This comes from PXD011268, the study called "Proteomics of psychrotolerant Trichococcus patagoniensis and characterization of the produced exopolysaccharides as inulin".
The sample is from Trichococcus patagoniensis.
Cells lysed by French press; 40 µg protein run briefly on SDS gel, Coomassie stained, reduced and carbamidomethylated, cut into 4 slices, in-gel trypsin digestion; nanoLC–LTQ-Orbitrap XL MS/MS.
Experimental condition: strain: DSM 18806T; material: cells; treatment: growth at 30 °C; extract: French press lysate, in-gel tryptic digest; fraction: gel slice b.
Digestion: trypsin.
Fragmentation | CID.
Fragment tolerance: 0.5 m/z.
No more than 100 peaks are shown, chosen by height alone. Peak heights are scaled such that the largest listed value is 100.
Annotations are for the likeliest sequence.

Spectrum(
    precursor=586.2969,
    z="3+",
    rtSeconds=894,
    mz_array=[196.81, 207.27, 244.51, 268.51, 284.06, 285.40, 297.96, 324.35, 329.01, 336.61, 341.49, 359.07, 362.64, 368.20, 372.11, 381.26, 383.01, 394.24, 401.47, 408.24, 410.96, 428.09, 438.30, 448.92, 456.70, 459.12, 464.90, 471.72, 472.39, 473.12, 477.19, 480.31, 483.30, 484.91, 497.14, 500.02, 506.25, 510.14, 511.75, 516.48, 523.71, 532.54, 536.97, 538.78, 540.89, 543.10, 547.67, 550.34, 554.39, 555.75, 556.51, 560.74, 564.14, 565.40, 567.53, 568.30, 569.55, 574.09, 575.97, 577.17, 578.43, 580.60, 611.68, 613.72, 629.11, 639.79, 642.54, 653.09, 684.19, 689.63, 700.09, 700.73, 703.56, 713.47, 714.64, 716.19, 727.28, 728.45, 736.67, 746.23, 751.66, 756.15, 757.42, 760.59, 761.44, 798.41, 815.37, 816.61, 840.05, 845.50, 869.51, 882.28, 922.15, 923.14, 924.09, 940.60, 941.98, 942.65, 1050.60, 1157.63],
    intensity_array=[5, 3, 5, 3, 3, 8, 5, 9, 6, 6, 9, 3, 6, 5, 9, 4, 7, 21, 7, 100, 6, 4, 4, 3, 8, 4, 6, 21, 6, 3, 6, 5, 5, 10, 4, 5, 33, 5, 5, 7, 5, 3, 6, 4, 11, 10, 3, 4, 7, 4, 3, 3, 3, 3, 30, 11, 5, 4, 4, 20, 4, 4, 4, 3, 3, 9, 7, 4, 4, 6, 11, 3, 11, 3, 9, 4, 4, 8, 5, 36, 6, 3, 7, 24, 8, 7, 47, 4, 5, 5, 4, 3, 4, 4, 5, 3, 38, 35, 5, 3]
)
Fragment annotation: 359.07 = b3, 408.24 = b7++, 471.72 = y9++, 506.25 = b9++, 700.09 = y13++, 714.64 = b13++, 746.23 = y7, 815.37 = b7, 845.50 = y8, 942.65 = y9
Peptide call: SRDKNVDPVGTC(cam)VGPR
Confidence: 0.99
Mods: carbamidomethylation on C12
Mass error: +0.1 ppm
Share of listed intensity explained: 34%
Backbone bonds with an ion: 5 of 15
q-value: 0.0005